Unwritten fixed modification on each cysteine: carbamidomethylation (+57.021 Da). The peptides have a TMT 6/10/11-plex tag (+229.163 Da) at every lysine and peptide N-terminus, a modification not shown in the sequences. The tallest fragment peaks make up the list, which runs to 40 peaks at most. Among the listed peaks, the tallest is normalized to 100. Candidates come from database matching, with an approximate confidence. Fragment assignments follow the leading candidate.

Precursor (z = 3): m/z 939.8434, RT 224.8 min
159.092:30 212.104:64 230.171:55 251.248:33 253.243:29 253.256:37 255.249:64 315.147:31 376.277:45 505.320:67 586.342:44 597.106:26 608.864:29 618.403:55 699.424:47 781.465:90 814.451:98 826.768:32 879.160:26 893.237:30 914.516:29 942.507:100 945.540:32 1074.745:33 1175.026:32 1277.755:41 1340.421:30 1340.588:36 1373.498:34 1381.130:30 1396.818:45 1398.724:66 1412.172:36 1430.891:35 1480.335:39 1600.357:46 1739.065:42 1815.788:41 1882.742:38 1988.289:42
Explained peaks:
y1	376.277
y2	505.320
y3	618.403
y4	781.465
b3	586.342
b4	699.424
b5	814.451
b6	942.507
b10	1398.724
a6	914.516
imm. W	159.092
tag ion	230.171
Top hit: LQDLDQLLDDPNIWQYIEK
Estimated confidence: 0.99
PTMs: only the fixed ones
Formula: C123[13C]8H203N27[15N]2O39
Monoisotopic mass: 2816.5002 Da
Precursor error: +2.9 ppm
Matched intensity: 41%
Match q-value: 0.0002
Measured neutral mass: 2816.508 Da
Order taken from the database: L1-D3, L7-D10, P11-Q15

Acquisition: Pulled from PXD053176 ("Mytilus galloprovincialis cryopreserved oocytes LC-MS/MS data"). Organism: Mytilus galloprovincialis. Sample conditions: material: oocytes; multiplexed conditions: seawater control, DMSO 1.5 M, ethylene glycol 1.5 M, each cryoprotectant with flash freezing or monitored slow freezing; fraction: 5. Digestion enzyme: trypsin. Run on LTQ Orbitrap Elite.